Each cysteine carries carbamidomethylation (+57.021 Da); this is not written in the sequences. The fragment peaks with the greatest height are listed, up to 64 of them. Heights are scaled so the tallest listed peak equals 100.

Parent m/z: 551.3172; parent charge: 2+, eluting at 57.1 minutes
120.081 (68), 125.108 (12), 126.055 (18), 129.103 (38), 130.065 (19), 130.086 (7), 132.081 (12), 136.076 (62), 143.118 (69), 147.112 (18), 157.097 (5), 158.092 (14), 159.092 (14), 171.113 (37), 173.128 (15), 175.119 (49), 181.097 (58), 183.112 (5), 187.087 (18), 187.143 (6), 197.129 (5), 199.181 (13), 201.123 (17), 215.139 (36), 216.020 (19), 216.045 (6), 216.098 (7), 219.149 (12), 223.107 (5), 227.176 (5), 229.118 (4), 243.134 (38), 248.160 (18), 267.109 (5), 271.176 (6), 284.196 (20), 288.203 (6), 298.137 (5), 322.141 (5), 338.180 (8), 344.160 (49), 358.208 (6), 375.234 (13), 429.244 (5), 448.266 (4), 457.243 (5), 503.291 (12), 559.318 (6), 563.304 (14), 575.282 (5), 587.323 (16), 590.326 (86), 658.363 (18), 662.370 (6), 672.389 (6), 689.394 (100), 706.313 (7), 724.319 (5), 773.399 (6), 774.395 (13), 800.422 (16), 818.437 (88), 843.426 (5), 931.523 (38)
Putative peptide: GLLEVSQSLR
Chance of being right: 99%
Modified residues: none; Chemical formula: C47H84N14O16; Error: +0.8 ppm; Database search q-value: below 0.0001; From protein: Tax1-binding protein 1 homolog (Tax1bp1, Q3UKC1); Residues whose order the peaks leave open: G1-L2
Peak assignments: 143.118 a2, 158.092 y1-NH3, 171.113 b2, 173.128 int SL-CO, 175.119 y1, 183.112 int SL-H2O, 199.181 int LL-CO, 201.123 int SL, 215.139 int LE-CO, 216.098 int SQ, 227.176 int LL, 229.118 int EV, 243.134 int LE, 271.176 y2-NH3, 284.196 b3, 288.203 y2, 358.208 y3-NH3, 375.234 y3, 503.291 y4, 590.326 y5, 689.394 y6, 800.422 y7-H2O, 818.437 y7, 931.523 y8

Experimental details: Sample: Mus musculus. Sample details: material: prostate; treatment: untreated; time: 8 weeks. Enzyme: trypsin. Fragmentation was carried out by HCD, with Q Exactive as the instrument.